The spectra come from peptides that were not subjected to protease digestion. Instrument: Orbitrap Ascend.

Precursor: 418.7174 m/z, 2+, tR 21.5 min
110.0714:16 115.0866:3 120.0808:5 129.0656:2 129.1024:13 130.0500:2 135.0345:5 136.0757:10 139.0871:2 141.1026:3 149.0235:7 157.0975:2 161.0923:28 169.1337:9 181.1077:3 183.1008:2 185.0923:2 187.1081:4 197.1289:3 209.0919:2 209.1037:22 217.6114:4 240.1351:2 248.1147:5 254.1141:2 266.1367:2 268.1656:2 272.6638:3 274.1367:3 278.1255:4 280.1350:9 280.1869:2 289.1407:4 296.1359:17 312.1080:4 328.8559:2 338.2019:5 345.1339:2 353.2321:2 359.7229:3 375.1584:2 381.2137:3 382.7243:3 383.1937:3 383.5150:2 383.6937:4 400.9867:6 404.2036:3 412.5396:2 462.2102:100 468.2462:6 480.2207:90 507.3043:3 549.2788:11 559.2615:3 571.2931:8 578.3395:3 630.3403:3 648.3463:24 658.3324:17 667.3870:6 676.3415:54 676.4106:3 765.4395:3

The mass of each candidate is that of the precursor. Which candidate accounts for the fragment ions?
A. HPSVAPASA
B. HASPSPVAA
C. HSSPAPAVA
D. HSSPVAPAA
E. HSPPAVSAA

Option B.

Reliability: 95%
Assigned peaks: b5-H2O (462.2102); b5 (480.2207); b7 (676.3415); y2 (161.0923); a7 (648.3463); b2 (209.1037); b3 (296.1359); b7-H2O (658.3324); H immonium (110.0714); internal PV-CO (169.1337); b6-H2O^2 (280.1350); b3-H2O (278.1255); b6^2 (289.1407); b6-H2O (559.2615); internal PV (197.1289); internal PSPV (381.2137); a2 (181.1077); internal PVA (268.1656); internal SP-CO (157.0975); internal SP (185.0923)